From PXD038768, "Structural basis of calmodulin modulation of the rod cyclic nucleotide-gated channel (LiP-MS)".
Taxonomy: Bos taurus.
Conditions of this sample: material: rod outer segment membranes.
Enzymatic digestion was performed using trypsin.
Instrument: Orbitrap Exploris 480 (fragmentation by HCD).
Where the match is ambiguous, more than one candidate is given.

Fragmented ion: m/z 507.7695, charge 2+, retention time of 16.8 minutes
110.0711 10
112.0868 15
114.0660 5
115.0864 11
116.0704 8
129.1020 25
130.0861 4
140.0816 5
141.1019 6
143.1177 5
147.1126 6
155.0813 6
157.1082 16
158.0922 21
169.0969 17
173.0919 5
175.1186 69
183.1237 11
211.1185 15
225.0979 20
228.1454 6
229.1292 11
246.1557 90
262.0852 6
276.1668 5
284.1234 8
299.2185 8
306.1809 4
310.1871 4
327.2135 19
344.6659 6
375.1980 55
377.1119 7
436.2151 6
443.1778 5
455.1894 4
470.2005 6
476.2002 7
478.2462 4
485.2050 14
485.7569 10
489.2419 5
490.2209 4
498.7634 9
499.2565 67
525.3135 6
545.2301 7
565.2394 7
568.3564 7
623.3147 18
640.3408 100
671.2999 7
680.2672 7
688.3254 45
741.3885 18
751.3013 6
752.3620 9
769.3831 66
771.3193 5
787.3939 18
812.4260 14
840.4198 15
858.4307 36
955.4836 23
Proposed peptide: RAVPTDEAR
Match probability: 99%
PTMs: none | Elemental formula: C41H71N15O15 | Calculated monoisotopic mass: 1013.5254 Da | Share of listed intensity explained: 73% | Bond coverage: 7 of 8 | Precursor neutral mass: 1013.524 Da
Fragment annotation:
ion	m/z
y1+	175.12
y2+	246.16
y3+	375.20
y4+	490.22
y6+	688.33
y6++	344.67
y7+	787.39
y8+	858.43
b2+	228.15
b3+	327.21
b5+	525.31
b6+	640.34
b7+	769.38
b8+	840.42
y1-H2O+	157.11
y1-NH3+	158.09
y2-NH3+	229.13
y6-NH3+	671.30
b2-NH3+	211.12
b3-NH3+	310.19
b6-NH3+	623.31
b7-NH3+	752.36
a3+	299.22
a7+	741.39
a8+	812.43
parent-H2O++	498.76
parent-NH3++	499.26
int. PTDE	443.18
R-NH3 immonium	112.09